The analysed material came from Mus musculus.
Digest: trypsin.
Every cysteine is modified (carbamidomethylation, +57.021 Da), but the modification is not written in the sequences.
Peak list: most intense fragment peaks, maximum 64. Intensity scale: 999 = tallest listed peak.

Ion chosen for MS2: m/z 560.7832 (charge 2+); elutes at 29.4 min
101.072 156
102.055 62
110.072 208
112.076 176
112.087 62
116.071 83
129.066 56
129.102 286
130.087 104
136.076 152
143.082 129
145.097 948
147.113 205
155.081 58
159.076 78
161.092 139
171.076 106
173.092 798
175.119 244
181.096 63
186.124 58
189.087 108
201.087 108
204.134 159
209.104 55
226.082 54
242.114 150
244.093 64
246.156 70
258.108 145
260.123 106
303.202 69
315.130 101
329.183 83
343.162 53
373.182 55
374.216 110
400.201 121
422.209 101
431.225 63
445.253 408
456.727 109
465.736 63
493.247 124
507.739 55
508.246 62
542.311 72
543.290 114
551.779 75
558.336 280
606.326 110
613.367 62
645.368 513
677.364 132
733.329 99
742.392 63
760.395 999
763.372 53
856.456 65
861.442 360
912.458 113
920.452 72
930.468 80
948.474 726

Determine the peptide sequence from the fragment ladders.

Since the precursor at m/z 560.7832 has charge 2+, its neutral mass is 1119.552 Da.

y ions: C-terminus first, starting mass water plus a proton (19.018):
y1 175.119: +156.101 = R
y2 246.156: +71.037 = A
y3 374.216: +128.060 = Q
y4 445.253: +71.037 = A
y5 558.336: +113.083 = L/I
y6 645.368: +87.032 = S
y7 760.395: +115.027 = a mass that would fit D
y8 861.442: +101.047 = T
y9 948.474: +87.032 = S
From the end of the y ladder to the whole peptide (MH+): 172.09 = possibly A + T

From a start of one proton (1.007), the b ions read from the N-terminal end:
b2 173.092: +172.085 = possibly A + T
b3 260.123: +87.031 = S

The steps fix [gap 172.085]ST[gap 115.027]SLAQAR, where a mass stands for residues that they leave open. I and L are not distinguished.

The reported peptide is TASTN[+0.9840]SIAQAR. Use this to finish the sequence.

TA accounts for the 172.085 gap (calc. 172.085).
N[+0.9840] accounts for the 115.027 gap (calc. 115.027).
Calculated mass 1119.552 Da; observed 1119.552 Da.

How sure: near certain
Explained peaks: 101.07 imm Q; 112.09 imm R-NH3; 145.10 a2; 155.08 b2-H2O; 159.08 int AS; 161.09 int ST-CO; 171.08 int ST-H2O; 173.09 b2; 175.12 y1; 189.09 int ST; 242.11 b3-H2O; 246.16 y2; 260.12 b3; 343.16 b4-H2O; 374.22 y3; 431.23 y8^2; 445.25 y4; 465.74 y9-H2O^2; 551.78 prec-H2O^2; 558.34 y5; 645.37 y6; 760.40 y7; 861.44 y8; 930.47 y9-H2O; 948.47 y9